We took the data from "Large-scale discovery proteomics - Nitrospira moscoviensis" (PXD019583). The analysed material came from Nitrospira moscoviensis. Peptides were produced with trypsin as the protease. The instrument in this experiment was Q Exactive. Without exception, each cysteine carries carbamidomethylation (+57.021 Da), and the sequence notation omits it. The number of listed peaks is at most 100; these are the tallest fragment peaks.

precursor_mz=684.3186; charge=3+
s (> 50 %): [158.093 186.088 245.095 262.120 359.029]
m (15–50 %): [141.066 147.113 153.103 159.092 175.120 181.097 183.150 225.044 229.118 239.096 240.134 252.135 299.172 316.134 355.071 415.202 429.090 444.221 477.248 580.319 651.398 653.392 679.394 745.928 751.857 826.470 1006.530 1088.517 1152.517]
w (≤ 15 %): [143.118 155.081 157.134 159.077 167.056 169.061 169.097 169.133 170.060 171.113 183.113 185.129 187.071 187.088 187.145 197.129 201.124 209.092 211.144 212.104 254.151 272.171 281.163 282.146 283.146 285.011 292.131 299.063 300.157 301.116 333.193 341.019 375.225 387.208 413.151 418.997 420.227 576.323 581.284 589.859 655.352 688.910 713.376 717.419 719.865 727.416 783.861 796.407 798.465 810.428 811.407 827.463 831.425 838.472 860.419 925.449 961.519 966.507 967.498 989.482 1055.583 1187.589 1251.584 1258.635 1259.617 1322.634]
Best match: NALDAPM[+15.9949]AVYEM[+15.9949]HVGSWK
Confidence: firm
Chemical formula: C90H135N23O28S2
Calculated mass: 2049.9288 Da
Error: +2.5 ppm
Explained intensity: 34%
Backbone bonds with an ion: 13 of 17
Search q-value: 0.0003
Protein: 1,4-alpha-glucan branching enzyme GlgB (glgB, A0A0K2GH17)
Location: 153-170
Protein's organism: Nitrospira moscoviensis
Neutral mass: 2049.934 Da
Residues the ladder does not order: N1-A2, D4-A5, P6-M7, Y10-E11
Fragment ions: 147.113 = y1+ | 333.193 = y2+ | 420.227 = y3+ | 477.248 = y4+ | 576.323 = y5+ | 713.376 = y6+ | 860.419 = y7+ | 1152.517 = y9+ | 1251.584 = y10+ | 1322.634 = y11+ | 783.861 = y13++ | 186.088 = b2+ | 299.172 = b3+ | 1088.517 = y9-CH4SO+ | 1187.589 = y10-CH4SO+ | 751.857 = y13-CH4SO++ | 169.061 = b2-NH3+ | 281.163 = b3-H2O+ | 282.146 = b3-NH3+ | 158.093 = a2+ | 300.157 = int. ALD | 316.134 = int. APM[+15.9949] | 415.202 = int. PM[+15.9949]AV | 159.092 = immonium W